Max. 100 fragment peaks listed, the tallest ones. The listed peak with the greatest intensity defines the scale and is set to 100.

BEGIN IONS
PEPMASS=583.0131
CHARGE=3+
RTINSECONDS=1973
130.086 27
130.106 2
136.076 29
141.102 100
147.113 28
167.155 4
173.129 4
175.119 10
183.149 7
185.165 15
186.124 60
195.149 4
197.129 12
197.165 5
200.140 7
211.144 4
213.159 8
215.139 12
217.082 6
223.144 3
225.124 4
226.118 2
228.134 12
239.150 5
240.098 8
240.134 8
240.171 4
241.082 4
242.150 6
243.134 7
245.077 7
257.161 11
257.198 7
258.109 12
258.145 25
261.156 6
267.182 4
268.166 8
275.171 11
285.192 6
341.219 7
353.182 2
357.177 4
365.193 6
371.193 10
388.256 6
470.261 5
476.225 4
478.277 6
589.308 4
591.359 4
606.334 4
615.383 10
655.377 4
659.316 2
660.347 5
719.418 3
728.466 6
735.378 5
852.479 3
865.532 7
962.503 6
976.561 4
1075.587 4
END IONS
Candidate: [+57.0215]-KVIEQVQHINLLQK
Match confidence: 0.80
Lower-ranked matches: K[+57.0215]VIEQVQHINLLQK (prob. 0.10)
Protein: Fibrinogen alpha chain (FGA, A0A3Q2HTG2)
Residues: 141-154
Taxon: Equus caballus
Neutral mass: 1746.017 Da
Labelled peaks under the best match: 130.09: y1-NH3; 147.11: y1; 186.12: b1; 257.16: y2-H2O; 257.20: a2; 258.15: y2-NH3; 267.18: b2-H2O; 268.17: b2-NH3; 275.17: y2; 285.19: b2; 341.22: int(INL); 353.18: int(IEQ-H2O); 357.18: int(EQV); 365.19: int(VQH); 371.19: int(IEQ); 388.26: y3; 470.26: int(VIEQ); 478.28: int(VQHI); 615.38: y5; 655.38: b5; 728.47: y6; 865.53: y7; 976.56: y8-NH3

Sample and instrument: The sample under study is from Equus caballus. Sample conditions: material: synovial fluid; health: osteoarthritis; extract: ProteoMiner low-abundance protein enrichment, on-bead tryptic digest. The digest was prepared with trypsin. MS/MS acquired on Q Exactive.